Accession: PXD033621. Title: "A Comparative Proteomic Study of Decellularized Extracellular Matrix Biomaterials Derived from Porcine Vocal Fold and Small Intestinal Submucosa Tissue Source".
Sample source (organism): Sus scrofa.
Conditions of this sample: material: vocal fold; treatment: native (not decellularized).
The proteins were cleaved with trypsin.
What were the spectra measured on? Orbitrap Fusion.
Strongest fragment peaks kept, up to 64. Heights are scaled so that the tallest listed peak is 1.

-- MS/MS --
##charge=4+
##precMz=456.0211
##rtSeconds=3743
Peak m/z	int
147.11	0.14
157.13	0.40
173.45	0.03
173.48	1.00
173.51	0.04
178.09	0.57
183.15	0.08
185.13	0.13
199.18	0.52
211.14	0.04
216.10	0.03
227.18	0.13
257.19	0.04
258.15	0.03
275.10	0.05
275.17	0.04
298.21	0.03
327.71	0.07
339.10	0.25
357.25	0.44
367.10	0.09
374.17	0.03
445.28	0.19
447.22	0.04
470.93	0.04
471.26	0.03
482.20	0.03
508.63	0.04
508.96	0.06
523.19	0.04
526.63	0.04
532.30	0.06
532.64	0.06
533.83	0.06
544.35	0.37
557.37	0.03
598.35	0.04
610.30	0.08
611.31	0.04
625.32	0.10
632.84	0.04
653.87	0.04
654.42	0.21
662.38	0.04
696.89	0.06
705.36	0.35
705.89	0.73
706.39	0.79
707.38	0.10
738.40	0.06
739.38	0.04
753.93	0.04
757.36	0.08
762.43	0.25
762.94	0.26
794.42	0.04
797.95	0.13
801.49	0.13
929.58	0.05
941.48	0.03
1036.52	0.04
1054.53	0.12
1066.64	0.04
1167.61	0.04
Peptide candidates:
1) LLALSQEHKFPTVPIK, 99%
Mods: none
Elemental formula: C86H141N21O22
Calculated mass: 1820.0560 Da
Backbone bonds with an ion: 12 of 15
Measured neutral mass: 1820.055 Da
Stretches of unproven order: T12-V13, P14-I15
Labelled peaks:
| m/z | ion |
|---|---|
| 147.11 | y1+ |
| 199.18 | a2+ |
| 227.18 | b2+ |
| 298.21 | b3+ |
| 327.71 | y6++ |
| 357.25 | y3+ |
| 470.93 | y12+++ |
| 482.20 | int(SQEH) |
| 508.63 | y13+++ |
| 508.96 | y13+++ M+1 |
| 532.30 | y14+++ |
| 532.64 | y14+++ M+1 |
| 533.83 | y9++ |
| 557.37 | y5+ |
| 598.35 | y10++ |
| 653.87 | y11-NH3++ |
| 654.42 | y6+ |
| 662.38 | y11++ |
| 696.89 | y12-H2O++ |
| 705.89 | y12++ |
| 738.40 | b7-NH3+ |
| 762.43 | y13++ |
| 762.94 | y13++ M+1 |
| 797.95 | y14++ |
| 801.49 | y7+ |
| 929.58 | y8+ |
| 1066.64 | y9+ |